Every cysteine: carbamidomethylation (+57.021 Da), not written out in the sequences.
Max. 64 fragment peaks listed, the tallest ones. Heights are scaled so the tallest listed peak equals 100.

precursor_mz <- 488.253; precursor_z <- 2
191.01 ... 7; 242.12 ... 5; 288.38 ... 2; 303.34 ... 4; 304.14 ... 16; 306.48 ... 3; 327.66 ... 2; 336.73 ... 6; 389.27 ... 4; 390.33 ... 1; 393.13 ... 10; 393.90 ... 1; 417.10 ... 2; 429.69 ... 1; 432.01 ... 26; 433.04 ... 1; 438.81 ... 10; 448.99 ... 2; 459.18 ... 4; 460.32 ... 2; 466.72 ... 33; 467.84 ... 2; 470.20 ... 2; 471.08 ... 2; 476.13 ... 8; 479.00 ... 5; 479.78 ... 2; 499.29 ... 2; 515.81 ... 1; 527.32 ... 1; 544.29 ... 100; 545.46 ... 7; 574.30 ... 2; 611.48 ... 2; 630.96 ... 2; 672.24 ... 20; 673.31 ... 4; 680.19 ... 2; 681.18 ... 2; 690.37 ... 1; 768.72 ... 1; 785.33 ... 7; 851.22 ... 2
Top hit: (carb)-FLQPGSQR
Match confidence: 90%
Modified residues: carbamylation on the N-terminus; Molecular formula: C42H66N14O13; Explained intensity: 63%; Bond coverage: 4 of 7; Order not shown by the fragments: P4-S6, Q7-R8
Ions assigned:
- 191.01: b1
- 303.34: y2
- 304.14: b2
- 336.73: y6++
- 393.13: y7++
- 432.01: b3
- 433.04: b3 13C
- 544.29: y5
- 545.46: y5 13C
- 672.24: y6
- 785.33: y7

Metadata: Material from Mus musculus was analysed. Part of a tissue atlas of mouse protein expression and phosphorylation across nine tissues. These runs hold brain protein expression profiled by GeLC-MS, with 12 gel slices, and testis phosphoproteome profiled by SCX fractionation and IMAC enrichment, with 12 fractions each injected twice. The sample: run type: fraction series; material: testis; extract: phosphopeptides, SCX-IMAC enrichment; fraction: 4. The digestion used trypsin. Spectra were recorded on LTQ Orbitrap using CID fragmentation. Fragment m/z values are accurate only to about 0.5.